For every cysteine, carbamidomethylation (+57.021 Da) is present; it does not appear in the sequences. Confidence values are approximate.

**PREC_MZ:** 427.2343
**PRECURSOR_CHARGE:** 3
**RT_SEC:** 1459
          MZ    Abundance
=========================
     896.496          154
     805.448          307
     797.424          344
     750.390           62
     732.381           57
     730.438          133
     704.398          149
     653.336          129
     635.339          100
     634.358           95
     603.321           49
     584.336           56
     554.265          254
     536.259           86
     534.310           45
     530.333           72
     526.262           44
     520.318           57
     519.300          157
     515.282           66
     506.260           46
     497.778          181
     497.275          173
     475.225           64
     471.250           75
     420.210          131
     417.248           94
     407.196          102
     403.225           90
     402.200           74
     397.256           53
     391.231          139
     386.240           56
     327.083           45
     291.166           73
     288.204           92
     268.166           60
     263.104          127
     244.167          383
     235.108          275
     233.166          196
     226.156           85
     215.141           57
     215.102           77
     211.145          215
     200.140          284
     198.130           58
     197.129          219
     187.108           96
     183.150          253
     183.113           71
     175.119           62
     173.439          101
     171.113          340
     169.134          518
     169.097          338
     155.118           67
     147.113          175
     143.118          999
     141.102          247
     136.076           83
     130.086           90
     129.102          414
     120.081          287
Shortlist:
1) VDFITGKVEGSK, probability 99%
Modifications: none | Chemical formula: C57H94N14O19 | Theoretical neutral mass: 1278.6820 Da | Error: -0.7 ppm | Backbone bonds with an ion: 6 of 11 | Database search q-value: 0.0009 | Order taken from the database: V1-D2, F3-I4, G6-V8, G10-S11
What each peak is: {"F immonium": 120.081, "y1-H2O+": 129.102, "y1-NH3+": 130.086, "y1+": 147.113, "a2+": 187.108, "b2+": 215.102, "y3+": 291.166, "y4-H2O+": 402.200, "y8++": 403.225, "y4+": 420.210, "y7+": 704.398, "y8+": 805.448}

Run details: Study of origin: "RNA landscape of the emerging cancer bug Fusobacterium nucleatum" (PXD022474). Source species: Fusobacterium nucleatum subsp. nucleatum ATCC 23726. Recorded for this sample: strain: ATCC 23726. The protease used was trypsin. How were the spectra acquired? On Orbitrap Fusion, using HCD.